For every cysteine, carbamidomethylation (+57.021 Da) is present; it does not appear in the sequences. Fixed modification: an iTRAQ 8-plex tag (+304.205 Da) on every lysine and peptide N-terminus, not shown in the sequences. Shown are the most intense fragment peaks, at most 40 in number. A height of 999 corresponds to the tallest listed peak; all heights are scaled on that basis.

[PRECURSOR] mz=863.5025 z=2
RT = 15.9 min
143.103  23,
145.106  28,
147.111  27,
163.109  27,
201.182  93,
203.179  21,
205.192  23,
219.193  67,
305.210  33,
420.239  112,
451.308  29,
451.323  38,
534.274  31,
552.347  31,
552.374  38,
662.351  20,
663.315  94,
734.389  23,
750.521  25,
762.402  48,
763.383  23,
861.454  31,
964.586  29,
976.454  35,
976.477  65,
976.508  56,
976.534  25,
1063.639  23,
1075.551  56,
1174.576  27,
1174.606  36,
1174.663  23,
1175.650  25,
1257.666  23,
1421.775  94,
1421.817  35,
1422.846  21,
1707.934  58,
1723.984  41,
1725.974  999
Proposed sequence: DNEVVDVVTK (almost certain, 99%)
Modifications: only the fixed ones
Chemical formula: C61[13C]14H128N18[15N]2O25
Explained intensity: 67%
Precursor neutral mass: 1724.990 Da
Order not shown by the fragments: none
Assigned peaks:
305.210 → whole tag
420.239 → b1
451.323 → y1
534.274 → b2
552.374 → y2
663.315 → b3
734.389 → a4
762.402 → b4
861.454 → b5
964.586 → y6
976.477 → b6
1063.639 → y7
1075.551 → b7
1174.606 → b8
1175.650 → y8-NH3
1257.666 → b9-H2O
1725.974 → p

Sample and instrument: The sample was taken from Arachis hypogaea. Sample conditions: run type: fraction series; material: shell; extract: high-pH reversed-phase peptide fraction; itraq channels: mixed treatment conditions. Proteolytic enzyme: trypsin. Source instrument: TripleTOF 5600.